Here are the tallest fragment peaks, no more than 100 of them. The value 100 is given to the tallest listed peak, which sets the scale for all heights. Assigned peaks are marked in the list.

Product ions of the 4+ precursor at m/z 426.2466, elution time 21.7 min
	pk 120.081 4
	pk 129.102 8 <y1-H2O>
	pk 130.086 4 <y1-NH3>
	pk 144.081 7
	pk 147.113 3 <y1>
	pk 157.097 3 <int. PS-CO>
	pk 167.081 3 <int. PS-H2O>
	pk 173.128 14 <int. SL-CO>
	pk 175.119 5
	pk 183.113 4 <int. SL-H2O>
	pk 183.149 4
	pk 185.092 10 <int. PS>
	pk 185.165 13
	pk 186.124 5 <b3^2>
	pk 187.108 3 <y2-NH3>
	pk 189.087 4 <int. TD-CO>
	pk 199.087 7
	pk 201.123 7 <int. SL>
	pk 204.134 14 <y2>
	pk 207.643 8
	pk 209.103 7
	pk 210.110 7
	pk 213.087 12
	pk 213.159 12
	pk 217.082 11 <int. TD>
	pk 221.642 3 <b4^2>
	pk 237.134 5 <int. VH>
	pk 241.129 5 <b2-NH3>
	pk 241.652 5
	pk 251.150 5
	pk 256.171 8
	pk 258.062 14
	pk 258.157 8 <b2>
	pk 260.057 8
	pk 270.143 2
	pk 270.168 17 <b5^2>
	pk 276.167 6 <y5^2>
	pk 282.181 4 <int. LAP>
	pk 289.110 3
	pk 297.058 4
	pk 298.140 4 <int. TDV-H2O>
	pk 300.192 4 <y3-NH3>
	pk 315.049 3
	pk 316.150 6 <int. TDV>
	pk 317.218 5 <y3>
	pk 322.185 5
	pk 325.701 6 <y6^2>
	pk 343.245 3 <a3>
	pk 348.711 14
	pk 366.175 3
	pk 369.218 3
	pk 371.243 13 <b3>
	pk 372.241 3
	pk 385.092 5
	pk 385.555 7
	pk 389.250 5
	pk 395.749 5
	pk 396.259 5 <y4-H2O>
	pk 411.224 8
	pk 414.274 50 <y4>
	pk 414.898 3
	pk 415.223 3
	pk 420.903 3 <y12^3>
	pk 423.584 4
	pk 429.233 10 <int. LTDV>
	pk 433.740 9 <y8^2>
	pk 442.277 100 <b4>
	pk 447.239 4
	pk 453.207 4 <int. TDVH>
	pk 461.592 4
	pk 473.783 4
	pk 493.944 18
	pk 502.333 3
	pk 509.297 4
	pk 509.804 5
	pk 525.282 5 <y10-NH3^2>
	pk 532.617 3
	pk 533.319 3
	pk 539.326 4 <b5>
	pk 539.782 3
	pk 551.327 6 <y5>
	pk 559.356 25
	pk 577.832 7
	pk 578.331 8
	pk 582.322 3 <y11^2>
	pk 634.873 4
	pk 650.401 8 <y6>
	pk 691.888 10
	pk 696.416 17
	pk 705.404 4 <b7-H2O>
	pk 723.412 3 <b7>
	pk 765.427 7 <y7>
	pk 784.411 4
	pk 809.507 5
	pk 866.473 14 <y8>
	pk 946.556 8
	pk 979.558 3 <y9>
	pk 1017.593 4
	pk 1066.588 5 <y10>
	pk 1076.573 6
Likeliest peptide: TRLAPPSLTDVHPLGK 99%
Theoretical neutral mass: 1700.9574 Da
Precursor mass error: -0.0 ppm
Explained intensity: 55%
Bond coverage: 14 of 15
Protein: glutathione transferase (CCNA_03185, A0A0H3CBN5)
Location: 37-52
Organism: Caulobacter vibrioides
Precursor neutral mass: 1700.957 Da
Residues the ladder does not order: T1-R2

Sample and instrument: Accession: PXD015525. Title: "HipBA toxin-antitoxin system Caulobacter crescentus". The sample material stems from Caulobacter vibrioides NA1000. Experimental condition: strain: NA1000; material: cells; genotype: wild type; time: exponential phase; medium: PYE; extract: SCX fraction, IMAC phosphopeptide enrichment. Enzymatic digestion was performed using trypsin. Fragmentation by HCD; spectra measured on Q Exactive.